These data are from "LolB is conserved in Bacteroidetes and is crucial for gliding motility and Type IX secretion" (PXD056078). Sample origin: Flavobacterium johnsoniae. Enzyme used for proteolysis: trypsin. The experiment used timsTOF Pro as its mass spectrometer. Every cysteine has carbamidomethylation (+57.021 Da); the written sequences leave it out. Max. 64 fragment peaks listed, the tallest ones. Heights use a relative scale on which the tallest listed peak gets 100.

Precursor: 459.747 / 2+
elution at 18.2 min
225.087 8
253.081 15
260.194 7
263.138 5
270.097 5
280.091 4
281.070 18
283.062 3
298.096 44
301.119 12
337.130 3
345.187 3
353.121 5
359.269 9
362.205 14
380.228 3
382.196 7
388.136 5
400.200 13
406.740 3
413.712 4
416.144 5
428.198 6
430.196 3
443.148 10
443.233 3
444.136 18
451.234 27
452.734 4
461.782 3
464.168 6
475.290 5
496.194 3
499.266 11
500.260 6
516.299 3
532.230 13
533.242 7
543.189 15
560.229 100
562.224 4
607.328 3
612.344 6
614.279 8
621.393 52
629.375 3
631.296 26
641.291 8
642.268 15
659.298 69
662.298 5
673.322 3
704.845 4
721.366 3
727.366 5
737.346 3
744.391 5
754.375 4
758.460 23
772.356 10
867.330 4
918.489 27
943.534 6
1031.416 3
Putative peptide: CHYVVLK 95%
Formula: C42H67N11O10S | Share of listed intensity explained: 61% | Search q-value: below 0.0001 | Protein's organism: Flavobacterium johnsoniae | Residues whose order the peaks leave open: Y3-V4, L6-K7
Peak labels: b4 = 560.229 | b5 = 659.298 | y5 = 621.393 | b2 = 298.096 | prec-NH3(2+) = 451.234 | prec = 918.489 | y6 = 758.460 | int. YVV = 362.205 | int. HYV = 400.200 | a4 = 532.230 | int. HYVV = 499.266 | b3-H2O = 443.148 | y3 = 359.269 | b5-H2O = 641.291 | y2 = 260.194 | int. YV = 263.138 | int. YVVL = 475.290 | a2 = 270.097 | b2-H2O = 280.091 | b6-H2O = 754.375